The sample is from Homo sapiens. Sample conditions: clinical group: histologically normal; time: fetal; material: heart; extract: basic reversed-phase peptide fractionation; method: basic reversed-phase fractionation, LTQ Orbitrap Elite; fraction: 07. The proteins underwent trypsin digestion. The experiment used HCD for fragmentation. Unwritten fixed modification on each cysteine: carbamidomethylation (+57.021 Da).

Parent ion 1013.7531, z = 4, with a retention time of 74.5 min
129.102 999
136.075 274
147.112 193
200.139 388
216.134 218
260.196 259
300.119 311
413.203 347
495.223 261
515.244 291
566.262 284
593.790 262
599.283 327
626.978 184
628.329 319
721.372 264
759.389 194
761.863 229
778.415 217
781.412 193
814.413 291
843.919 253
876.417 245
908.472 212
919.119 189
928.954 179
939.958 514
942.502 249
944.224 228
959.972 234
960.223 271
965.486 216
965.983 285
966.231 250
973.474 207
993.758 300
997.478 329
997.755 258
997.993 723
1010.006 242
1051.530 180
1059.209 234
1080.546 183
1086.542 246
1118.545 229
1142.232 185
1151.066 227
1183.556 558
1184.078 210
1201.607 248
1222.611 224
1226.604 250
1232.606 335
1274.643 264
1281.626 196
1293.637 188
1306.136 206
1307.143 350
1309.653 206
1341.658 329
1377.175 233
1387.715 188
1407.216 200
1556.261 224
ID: KSPSDLWKEDLAAFVEELDKVESQEREDVLAGM[Oxidation]SGK
Posterior probability: 0.99
Not ruled out: nothing close
Formula: C175H279N45O63S
Explained intensity: 56%
Protein match: DNA topoisomerase 2-beta (TOP2B, Q02880)
Protein's organism: Homo sapiens
Peak labels: y1-H2O = 129.102, y1 = 147.112, b2 = 216.134, PSD internal = 300.119, PSDL internal = 413.203, y5 = 495.223, b5 = 515.244, y6 = 566.262, b10^2+ = 593.790, PSDLW internal = 599.283, y17^3+ = 626.978, b6 = 628.329, b13^2+ = 721.372, y14^2+ = 761.863, y8 = 778.415, b7 = 814.413, y9-NH3 = 876.417, y17^2+ = 939.958, b8 = 942.502, y34^4+ = 959.972, y34^4+ isotope = 960.223, y18-CH4SO^2+ = 965.486, y18-CH4SO^2+ isotope = 965.983, b17^2+ = 973.474, y18^2+ = 997.478, parent-CH4SO^4+ = 997.755, y20-CH4SO^2+ = 1086.542, y20^2+ = 1118.545, y30^3+ = 1142.232, y22^2+ = 1232.606, y23^2+ = 1306.136, y24-CH4SO^2+ = 1309.653, y24^2+ = 1341.658, y25^2+ = 1377.175